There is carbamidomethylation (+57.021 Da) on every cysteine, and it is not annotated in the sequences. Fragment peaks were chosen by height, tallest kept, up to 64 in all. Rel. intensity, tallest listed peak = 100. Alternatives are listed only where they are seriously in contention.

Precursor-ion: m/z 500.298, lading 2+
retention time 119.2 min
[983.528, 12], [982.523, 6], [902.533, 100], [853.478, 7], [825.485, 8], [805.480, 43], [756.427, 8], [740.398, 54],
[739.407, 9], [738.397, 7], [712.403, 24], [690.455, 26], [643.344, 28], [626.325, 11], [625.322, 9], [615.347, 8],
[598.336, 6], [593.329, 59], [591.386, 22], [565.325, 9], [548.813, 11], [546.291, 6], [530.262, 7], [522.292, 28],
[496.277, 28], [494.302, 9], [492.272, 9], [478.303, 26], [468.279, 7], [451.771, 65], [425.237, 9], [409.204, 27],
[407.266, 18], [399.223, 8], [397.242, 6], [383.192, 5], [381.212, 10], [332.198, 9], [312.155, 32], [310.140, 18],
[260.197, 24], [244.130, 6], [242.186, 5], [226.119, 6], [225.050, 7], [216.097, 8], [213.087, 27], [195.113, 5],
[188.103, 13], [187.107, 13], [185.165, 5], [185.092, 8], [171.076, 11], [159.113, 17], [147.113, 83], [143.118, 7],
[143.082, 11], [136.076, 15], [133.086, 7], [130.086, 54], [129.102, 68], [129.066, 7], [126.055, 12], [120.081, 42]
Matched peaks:
y1: 147.113
y2: 260.197
y3: 407.266
y4: 478.303
y5: 591.386
y6: 690.455
y7: 805.480
y8: 902.533
y8++: 451.771
b2: 195.113
b3: 310.140
b4: 409.204
b5: 522.292
b6: 593.329
b7: 740.398
b8: 853.478
y1-H2O: 129.102
y1-NH3: 130.086
y2-H2O: 242.186
a4: 381.212
a7: 712.403
a8: 825.485
internal PD-CO: 185.092
internal PD: 213.087
internal PDV: 312.155
internal IAF: 332.198
internal DVIA: 399.223
internal PDVI: 425.237
internal PDVIA: 496.277
internal PDVIAF: 643.344
immonium F: 120.081
Suggested sequence: PPDVIAFLK
Chance of being right: 0.99
Competing matches: none
Formula: C49H78N10O12; Monoisotopic mass: 998.5801 Da; Cleavages seen: 8 of 8; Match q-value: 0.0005; Taxon: Saccharomyces cerevisiae

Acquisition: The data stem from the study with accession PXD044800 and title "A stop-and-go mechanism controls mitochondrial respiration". Species sampled: Saccharomyces cerevisiae. Proteins were cut into peptides with trypsin. MS instrument: Orbitrap Exploris 480.